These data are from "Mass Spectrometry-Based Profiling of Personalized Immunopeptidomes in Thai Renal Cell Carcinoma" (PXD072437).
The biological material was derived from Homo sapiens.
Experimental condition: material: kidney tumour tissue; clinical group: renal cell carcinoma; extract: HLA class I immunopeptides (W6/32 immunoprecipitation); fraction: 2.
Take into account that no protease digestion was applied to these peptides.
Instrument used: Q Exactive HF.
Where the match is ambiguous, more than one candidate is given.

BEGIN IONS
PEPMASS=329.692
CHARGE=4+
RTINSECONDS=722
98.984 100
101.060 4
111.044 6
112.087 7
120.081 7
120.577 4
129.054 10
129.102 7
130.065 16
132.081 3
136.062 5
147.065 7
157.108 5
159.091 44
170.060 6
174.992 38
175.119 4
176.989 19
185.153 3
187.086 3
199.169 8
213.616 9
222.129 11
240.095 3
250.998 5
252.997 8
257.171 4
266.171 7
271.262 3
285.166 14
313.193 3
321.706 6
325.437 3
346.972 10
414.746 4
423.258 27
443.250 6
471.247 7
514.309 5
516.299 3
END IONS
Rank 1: RQWWKLRSR
Conf.: high, 98%
Runners-up: none
Elemental formula: C60H94N22O12
Theoretical neutral mass: 1314.7422 Da
Intensity explained: 33%
Cleavages seen: 4 of 8
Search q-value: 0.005
Measured neutral mass: 1314.739 Da
Order not shown by the fragments: R1-Q2, W4-K5, L6-S8
Assigned peaks:
imm R-17: 112.087
y1-18: 157.108
imm W: 159.091
y1: 175.119
a2: 257.171
y4^2+: 266.171
b2: 285.166
y5-17^2+: 321.706
p-17^4+: 325.437
y6-17^2+: 414.746
y6^2+: 423.258
a3: 443.250
b3: 471.247
y4-17: 514.309
y7^2+: 516.299